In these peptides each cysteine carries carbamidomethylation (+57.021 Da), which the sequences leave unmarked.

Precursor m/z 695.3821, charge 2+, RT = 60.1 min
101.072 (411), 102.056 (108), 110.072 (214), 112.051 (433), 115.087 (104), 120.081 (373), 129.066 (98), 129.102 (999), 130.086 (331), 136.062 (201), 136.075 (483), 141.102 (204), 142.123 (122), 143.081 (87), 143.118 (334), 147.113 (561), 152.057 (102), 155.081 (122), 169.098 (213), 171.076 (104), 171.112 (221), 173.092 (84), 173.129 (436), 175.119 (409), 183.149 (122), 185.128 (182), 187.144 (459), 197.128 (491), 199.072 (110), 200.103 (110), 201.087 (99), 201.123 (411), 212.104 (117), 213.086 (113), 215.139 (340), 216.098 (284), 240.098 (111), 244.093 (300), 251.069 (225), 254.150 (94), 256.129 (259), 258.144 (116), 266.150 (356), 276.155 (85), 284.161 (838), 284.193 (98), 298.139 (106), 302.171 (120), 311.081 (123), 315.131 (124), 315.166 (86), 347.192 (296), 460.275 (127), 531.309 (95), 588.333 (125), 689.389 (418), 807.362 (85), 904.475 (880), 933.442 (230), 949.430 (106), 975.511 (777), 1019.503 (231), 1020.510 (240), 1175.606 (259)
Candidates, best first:
1) LTSLASQTGALAEK: very high, 99%
Mods: none | Molecular formula: C59H104N16O22 | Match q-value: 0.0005 | Protein: Uncharacterized protein (D9Q98_001600, A0A9D4TUM8) | Protein positions: 15-28
Ion assignments: 101.072 [imm(Q)], 102.056 [imm(E)], 129.102 [y1-H2O], 130.086 [y1-NH3], 147.113 [y1], 187.144 [a2], 197.128 [b2-H2O], 215.139 [b2], 258.144 [y2-H2O], 276.155 [y2], 284.161 [b3-H2O], 302.171 [b3], 347.192 [y3], 460.275 [y4], 531.309 [y5], 588.333 [y6], 689.389 [y7], 904.475 [y9], 975.511 [y10]

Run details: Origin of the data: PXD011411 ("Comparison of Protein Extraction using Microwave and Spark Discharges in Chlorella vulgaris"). Derived from Chlorella vulgaris. Pellets bead-homogenised in TRIS/NaCl/TCEP buffer with CHAPS rinse; acetone precipitation, TCEP reduction, iodoacetamide alkylation, trypsin digestion, C18 stage-tip desalting; nano-LC reversed-phase C18 245 min gradient on Q Exactive, DDA Top10 HCD, label-free. Conditions of this sample: material: whole cells; treatment: spark discharge; extract: pellet; time: directly processed. The protease here was trypsin. Fragment spectra were generated by HCD and measured on Q Exactive.